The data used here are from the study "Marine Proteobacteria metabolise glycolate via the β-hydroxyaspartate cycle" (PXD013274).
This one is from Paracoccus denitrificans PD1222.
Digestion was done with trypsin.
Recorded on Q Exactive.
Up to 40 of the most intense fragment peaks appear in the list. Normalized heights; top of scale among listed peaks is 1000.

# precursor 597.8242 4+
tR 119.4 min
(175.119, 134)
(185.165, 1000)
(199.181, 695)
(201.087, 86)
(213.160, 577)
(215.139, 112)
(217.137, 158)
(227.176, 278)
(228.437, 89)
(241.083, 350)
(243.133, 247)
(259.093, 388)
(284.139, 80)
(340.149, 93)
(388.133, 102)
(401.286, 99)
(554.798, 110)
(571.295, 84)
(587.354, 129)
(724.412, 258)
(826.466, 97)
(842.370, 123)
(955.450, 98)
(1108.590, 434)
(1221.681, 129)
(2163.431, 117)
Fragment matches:
mz,ion
175.119,y1
401.286,y3
587.354,y5
724.412,y6
1108.590,y9
554.798,y9 2+
1221.681,y10
213.160,b2
185.165,a2
199.181,int. IL-CO
201.087,int. EA
215.139,int. IE-CO
227.176,int. IL
241.083,int. EE-H2O
243.133,int. IE
259.093,int. EE
284.139,int. PW
First choice: VILIEEADHFLPWTHADLLR
Reliability: highly likely, 90%
Theoretical neutral mass: 2387.2638 Da
Explained intensity: 84%
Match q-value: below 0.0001
Protein's organism: Paracoccus denitrificans
Neutral mass: 2387.268 Da
Stretches of unproven order: V1-I2, L3-F10, P12-T14, A16-D17